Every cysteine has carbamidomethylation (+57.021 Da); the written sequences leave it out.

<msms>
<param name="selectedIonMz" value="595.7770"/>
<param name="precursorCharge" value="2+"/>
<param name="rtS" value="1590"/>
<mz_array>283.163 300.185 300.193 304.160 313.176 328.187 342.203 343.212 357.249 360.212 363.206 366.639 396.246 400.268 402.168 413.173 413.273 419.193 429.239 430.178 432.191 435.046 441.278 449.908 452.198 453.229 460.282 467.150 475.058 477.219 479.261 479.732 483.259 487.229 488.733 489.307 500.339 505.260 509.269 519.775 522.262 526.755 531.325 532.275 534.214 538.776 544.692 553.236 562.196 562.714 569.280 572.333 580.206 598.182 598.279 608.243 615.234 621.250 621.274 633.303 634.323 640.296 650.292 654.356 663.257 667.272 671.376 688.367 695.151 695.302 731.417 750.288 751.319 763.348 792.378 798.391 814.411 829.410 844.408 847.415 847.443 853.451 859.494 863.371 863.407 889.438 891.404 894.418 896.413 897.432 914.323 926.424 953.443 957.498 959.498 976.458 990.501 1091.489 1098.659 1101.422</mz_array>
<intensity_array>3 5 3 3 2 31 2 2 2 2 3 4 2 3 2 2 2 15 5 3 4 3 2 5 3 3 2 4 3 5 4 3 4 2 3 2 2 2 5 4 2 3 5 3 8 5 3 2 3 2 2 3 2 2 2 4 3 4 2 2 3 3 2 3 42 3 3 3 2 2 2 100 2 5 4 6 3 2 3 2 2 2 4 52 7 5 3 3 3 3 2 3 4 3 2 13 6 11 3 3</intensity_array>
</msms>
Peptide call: VDLLSEDDRE
Estimated probability: 0.99
Mods: none
Bond coverage: 9 of 9
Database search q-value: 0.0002
Species: Caulobacter vibrioides
Observed mass: 1189.539 Da
Stretches of unproven order: none
Annotated peaks:
ion	m/z
y2	304.160
y3	419.193
y4	534.214
y5	663.257
y6	750.288
y7	863.371
y7++	432.191
y8	976.458
y8++	488.733
y9	1091.489
b3	328.187
b4	441.278
b9++	522.262
y3-NH3	402.168
y6-H2O++	366.639
y8-H2O++	479.732
a3	300.193
a4	413.273
internal DLL	342.203

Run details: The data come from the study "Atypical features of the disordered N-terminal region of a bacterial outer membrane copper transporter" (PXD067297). The sample analysed here came from Caulobacter vibrioides NA1000. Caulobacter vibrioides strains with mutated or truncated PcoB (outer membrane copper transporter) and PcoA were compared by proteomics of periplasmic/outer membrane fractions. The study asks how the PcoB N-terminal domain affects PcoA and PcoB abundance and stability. Sample conditions: strain: NA1000; medium: PYE. Proteins were subjected to digestion with trypsin. Acquisition instrument: timsTOF Pro.